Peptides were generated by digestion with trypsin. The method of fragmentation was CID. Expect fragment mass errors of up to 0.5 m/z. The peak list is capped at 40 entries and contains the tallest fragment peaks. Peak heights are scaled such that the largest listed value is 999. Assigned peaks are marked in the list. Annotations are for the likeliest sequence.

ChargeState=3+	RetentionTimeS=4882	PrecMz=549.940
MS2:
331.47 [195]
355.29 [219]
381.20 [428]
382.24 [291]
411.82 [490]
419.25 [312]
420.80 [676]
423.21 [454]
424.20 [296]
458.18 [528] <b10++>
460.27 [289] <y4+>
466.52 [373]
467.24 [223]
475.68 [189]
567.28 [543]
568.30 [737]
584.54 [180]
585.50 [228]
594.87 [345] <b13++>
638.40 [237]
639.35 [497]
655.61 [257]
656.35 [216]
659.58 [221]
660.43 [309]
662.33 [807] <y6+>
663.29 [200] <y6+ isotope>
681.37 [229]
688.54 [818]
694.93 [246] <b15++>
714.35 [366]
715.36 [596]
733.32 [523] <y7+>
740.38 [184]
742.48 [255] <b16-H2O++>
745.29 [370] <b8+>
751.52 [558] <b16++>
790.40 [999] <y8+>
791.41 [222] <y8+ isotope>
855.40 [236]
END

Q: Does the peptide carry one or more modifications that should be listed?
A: None to report.

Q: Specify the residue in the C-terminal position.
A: Lysine, i.e. K.

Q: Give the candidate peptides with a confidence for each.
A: SHSTTSSGLGAMAEALK (confidence 0.99)